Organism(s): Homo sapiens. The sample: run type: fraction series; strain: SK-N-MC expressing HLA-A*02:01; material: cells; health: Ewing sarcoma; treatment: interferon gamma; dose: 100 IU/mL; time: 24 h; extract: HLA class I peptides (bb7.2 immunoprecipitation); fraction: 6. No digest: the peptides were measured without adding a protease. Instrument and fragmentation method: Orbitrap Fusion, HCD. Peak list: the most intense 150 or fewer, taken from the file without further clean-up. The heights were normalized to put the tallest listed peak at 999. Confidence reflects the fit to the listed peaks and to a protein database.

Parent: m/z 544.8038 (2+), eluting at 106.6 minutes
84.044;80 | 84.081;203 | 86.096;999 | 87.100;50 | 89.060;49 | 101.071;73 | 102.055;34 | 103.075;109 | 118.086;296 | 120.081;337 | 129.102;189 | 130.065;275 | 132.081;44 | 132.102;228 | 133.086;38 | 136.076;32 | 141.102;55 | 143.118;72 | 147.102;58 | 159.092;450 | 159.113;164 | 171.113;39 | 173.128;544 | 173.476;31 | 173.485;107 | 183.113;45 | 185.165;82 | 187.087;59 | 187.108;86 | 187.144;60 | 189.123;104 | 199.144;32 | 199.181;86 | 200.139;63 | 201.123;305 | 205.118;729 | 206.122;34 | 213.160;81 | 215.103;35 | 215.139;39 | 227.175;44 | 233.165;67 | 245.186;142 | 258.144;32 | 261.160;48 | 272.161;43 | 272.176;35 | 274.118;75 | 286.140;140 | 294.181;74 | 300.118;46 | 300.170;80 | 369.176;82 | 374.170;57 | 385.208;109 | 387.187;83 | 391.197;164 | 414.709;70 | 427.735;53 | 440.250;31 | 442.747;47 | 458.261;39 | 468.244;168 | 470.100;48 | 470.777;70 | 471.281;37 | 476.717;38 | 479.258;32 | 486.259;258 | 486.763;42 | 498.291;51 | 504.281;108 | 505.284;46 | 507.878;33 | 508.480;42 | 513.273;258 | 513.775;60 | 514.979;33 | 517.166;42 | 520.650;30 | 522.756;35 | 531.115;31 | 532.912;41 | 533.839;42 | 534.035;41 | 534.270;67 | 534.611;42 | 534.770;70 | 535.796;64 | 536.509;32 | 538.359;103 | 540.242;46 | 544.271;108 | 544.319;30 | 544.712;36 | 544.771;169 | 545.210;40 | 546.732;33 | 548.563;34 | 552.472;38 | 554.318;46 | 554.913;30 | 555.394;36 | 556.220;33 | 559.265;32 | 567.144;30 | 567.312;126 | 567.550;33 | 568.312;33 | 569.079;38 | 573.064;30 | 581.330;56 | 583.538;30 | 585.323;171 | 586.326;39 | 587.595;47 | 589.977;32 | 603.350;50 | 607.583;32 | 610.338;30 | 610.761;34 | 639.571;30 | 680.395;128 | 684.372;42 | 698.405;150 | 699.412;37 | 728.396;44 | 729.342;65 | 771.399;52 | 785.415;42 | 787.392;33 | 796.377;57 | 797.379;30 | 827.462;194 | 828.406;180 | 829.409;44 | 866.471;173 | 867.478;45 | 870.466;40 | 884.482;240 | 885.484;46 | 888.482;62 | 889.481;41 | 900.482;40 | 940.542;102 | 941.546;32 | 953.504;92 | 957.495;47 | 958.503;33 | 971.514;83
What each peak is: 118.086 = y1, 205.118 = y2, 391.197 = y3, 504.281 = y4, 603.350 = y5, 888.482 = y8, 201.123 = b2, 272.161 = b3, 387.187 = b4, 486.259 = b5, 585.323 = b6, 698.405 = b7, 884.482 = b8, 971.514 = b9, 187.108 = y2-H2O, 870.466 = y8-H2O, 183.113 = b2-H2O, 369.176 = b4-H2O, 468.244 = b5-H2O, 567.312 = b6-H2O, 680.395 = b7-H2O, 866.471 = b8-H2O, 953.504 = b9-H2O, 173.128 = a2, 458.261 = a5, 535.796 = precursor-H2O 2+, 143.118 = VA-CO internal, 171.113 = VA internal, 185.165 = VL-CO internal, 199.144 = VV internal, 213.160 = VL internal, 215.103 = DV internal, 272.176 = LW-CO internal, 274.118 = WS internal, 286.140 = VAD internal, 300.170 = LW internal, 385.208 = VADV internal, 86.096 = Imm-L/I, 159.092 = Imm-W, 87.100 = Imm-L/I iso1, 206.122 = y2 iso1, 505.284 = y4 iso1, 568.312 = b6-H2O iso1, 586.326 = b6 iso1, 699.412 = b7 iso1, 867.478 = b8-H2O iso1, 885.484 = b8 iso1, 889.481 = y8 iso1
Leading candidate: TVADVVLWSV - almost certain
Molecular formula: C51H81N11O15; Precursor mass error: +1.5 ppm; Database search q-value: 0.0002; Protein: Aminoacyl tRNA synthase complex-interacting multifunctional protein 2 (AIMP2, Q13155); Species: Homo sapiens